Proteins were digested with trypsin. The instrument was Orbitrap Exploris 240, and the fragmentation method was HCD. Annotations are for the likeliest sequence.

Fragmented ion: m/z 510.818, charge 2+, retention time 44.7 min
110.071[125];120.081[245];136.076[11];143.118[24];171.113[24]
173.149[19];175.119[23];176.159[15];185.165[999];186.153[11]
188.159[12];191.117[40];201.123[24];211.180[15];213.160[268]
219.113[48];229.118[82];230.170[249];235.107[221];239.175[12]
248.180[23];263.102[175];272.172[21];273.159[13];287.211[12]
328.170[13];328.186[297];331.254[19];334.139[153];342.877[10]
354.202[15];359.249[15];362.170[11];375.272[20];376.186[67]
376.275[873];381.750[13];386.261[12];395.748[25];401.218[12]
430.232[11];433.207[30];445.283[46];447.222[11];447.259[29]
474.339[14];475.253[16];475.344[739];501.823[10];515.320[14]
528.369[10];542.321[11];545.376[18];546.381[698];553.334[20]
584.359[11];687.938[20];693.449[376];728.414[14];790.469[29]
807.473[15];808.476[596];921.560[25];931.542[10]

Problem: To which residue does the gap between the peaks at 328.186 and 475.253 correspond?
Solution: Observed difference: 147.067. Matching residue: phenylalanine (F). Residue mass: 147.068.

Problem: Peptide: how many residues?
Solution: Length: 7 residues.

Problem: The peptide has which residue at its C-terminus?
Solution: K, that is, lysine.

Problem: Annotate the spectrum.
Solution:
- y(1) +K[+229.1629], 376.275
- y(2) +V, 475.344
- y(3) +A, 546.381
- y(4) +F, 693.449
- y(5) +D, 808.476
- y(6) +I, 921.560
- b(2) +VI, 213.160
- b(3) +D, 328.186
- b(4) +F, 475.253
- y(1)-NH3, 359.249
- y(3)-H2O, 528.369
- y(5)-H2O, 790.469
- a(2), 185.165
- a(4), 447.259
- internal AV-CO, 143.118
- internal AV, 171.113
- internal FA-CO, 191.117
- internal ID-CO, 201.123
- internal FA, 219.113
- internal ID, 229.118
- internal DF-CO, 235.107
- internal DF, 263.102
- internal DFA, 334.139
- internal IDF, 376.186
- internal DFAV, 433.207
- internal IDFA, 447.222
- Imm-F, 120.081
- intact tag, 230.170

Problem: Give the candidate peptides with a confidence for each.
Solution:
1) VIDFAVK[+229.1629], probability 0.99

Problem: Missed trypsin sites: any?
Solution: No missed cleavages.

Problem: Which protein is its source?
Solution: Electron transfer flavoprotein subunit beta (Etfb, Q9DCW4), residues 13 to 19; the same sequence is also encoded elsewhere (other genes: 1).